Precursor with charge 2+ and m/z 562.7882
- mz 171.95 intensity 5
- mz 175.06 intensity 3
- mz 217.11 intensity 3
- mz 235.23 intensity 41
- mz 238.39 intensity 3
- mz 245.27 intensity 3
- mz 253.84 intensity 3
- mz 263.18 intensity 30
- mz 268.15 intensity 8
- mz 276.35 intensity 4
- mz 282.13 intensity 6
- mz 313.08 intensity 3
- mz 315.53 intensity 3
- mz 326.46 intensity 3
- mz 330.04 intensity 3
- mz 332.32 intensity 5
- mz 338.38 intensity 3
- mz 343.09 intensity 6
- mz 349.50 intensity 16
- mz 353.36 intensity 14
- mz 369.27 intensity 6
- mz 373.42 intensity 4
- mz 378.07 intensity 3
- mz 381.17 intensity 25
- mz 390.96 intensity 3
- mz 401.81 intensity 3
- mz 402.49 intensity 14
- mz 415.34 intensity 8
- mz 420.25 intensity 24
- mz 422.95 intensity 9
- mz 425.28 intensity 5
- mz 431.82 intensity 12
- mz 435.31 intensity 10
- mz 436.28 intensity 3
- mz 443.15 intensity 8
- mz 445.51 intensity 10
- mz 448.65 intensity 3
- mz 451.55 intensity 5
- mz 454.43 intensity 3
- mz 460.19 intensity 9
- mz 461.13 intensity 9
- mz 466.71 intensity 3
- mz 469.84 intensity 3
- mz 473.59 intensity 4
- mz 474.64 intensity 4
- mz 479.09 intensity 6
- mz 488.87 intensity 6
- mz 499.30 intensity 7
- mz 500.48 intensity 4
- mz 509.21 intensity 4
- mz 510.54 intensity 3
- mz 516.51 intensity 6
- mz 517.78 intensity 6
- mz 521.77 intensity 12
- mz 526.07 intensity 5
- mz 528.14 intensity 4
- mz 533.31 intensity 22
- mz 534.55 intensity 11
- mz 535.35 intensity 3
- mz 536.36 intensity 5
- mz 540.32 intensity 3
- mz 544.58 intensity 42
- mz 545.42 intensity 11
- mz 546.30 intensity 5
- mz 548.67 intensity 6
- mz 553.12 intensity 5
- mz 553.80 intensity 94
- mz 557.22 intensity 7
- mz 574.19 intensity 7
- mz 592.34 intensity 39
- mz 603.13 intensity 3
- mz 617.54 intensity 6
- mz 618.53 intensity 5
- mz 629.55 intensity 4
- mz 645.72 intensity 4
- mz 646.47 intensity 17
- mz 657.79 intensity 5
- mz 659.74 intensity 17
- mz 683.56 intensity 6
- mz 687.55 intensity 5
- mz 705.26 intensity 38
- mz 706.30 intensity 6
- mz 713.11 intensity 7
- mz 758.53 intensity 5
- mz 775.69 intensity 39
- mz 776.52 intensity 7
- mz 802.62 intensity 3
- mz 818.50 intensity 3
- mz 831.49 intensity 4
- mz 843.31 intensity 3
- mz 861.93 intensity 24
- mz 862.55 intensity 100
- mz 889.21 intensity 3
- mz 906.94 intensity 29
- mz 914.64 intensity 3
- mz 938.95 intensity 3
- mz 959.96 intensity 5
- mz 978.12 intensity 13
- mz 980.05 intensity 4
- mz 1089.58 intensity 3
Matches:
#1 DFSEIIAMAK 99%
Chemical formula: C50H81N11O16S
Monoisotopic mass: 1123.5583 Da
Share of listed intensity explained: 47%
Backbone bonds with an ion: 6 of 9
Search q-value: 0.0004
Organism: Anaerotignum neopropionicum
Precursor neutral mass: 1123.562 Da
What each peak is: 862.55 [y8+] | 553.80 [prec-H2O++] | 235.23 [a2+] | 592.34 [b5+] | 775.69 [y7+] | 705.26 [b6+] | 263.18 [b2+] | 420.25 [y4+] | 533.31 [y5+] | 646.47 [y6+] | 349.50 [y3+] | 431.82 [y8++] | 422.95 [y8-H2O++] | 706.30 [b6+ iso1] | 245.27 [b2-H2O+]

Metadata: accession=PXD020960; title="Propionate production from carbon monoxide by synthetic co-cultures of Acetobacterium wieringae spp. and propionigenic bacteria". The study's record names Acetobacterium wieringae and Anaerotignum neopropionicum DSM 3847. Sample conditions: strain: Acetobacterium wieringae strain JM + Anaerotignum neopropionicum DSM 3847; material: cell pellet; treatment: carbon monoxide with 20 mM acetate; medium: basal medium with 1 mM formate, 0.1 g/L yeast extract, 20 mM acetate, CO/N2/CO2 (50:30:20) headspace; time: day 4; extract: SDS lysate, in-gel trypsin digest; fraction: gel slice 2. The sample was digested using trypsin. The instrument was LTQ Orbitrap, and the fragmentation method was CID. Expect fragment mass errors of up to 0.5 m/z.